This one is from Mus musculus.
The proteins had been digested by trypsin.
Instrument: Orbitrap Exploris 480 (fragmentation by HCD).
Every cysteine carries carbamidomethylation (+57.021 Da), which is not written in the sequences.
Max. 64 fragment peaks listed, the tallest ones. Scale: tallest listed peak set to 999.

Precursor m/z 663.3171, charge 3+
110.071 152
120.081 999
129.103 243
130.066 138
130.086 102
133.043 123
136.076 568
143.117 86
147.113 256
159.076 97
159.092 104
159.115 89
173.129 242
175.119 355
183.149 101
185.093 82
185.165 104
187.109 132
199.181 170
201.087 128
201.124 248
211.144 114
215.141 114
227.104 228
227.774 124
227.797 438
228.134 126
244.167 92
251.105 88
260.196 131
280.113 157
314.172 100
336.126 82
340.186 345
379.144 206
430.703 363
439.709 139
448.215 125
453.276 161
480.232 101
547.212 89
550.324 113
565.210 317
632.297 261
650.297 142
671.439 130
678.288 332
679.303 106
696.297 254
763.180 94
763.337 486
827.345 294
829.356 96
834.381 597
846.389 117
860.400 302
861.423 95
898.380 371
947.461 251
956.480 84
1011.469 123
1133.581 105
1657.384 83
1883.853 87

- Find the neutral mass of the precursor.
  Take the m/z, subtract 1.00728, multiply what remains by 3, and you get 1986.929 Da.

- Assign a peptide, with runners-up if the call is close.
  1. CFAADIISVLAMTM[Oxidation]SGER, probability 98%

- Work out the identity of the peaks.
  imm. F = 120.081 | a1 = 133.043 | y1 = 175.119 | a2 = 280.113 | int. TM[Oxidation]S = 336.126 | b3 = 379.144 | y4 = 448.215 | b5 = 565.210 | y6-CH4SO = 632.297 | a6 = 650.297 | b6 = 678.288 | y6 = 696.297 | y7-CH4SO = 763.337 | y7 = 827.345 | y8-CH4SO = 834.381 | b8-H2O = 860.400 | y8 = 898.380 | y9-CH4SO = 947.461 | y9 = 1011.469